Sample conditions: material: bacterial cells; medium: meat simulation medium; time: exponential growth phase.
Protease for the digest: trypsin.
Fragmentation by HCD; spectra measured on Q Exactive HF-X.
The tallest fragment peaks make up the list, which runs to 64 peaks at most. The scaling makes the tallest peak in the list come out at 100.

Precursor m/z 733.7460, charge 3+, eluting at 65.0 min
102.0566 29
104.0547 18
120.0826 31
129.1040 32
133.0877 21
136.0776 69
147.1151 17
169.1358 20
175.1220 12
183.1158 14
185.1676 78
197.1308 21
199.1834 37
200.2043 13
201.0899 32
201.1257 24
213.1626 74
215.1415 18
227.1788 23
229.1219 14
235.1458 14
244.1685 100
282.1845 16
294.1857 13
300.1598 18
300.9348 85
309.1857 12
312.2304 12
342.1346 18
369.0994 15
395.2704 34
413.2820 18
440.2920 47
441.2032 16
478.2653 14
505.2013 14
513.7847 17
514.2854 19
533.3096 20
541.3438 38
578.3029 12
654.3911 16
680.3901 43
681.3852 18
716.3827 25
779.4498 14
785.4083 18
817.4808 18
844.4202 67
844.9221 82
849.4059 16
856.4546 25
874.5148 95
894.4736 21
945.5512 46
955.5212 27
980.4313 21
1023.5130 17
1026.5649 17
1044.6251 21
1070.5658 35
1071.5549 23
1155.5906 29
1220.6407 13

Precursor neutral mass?
The value is 2198.216 Da, the product of (m/z − 1.00728) and 3.

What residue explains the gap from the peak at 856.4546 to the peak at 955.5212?
Between the peaks lies a gap of 99.0666, matching valine (V), for which the residue mass is 99.0684.

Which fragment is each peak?
ion	m/z
y1	147.1151
y2	244.1685
y4	440.2920
y5	541.3438
y7	817.4808
y8	874.5148
y9	945.5512
y10	1044.6251
b2	227.1788
b9	856.4546
b10	955.5212
b11	1026.5649
b12	1155.5906
y1-H2O	129.1040
a2	199.1834
int. PVP	294.1857
int. AEV	300.1598
immonium E	102.0566
immonium Y	136.0776

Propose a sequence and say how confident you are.
LIGDVASAEVAEVAGYLTPVPK
Match confidence: secure

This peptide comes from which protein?
Bifunctional protein FolD (folD, A0AAW9JXU3, Carnobacterium maltaromaticum), residues 234 to 255.

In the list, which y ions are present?
y1, y2, y4, y5, y7, y8, y9 and y10.

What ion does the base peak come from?
The peak at m/z 244.1685 is y2: the last 2 residues (PK), charge 1+.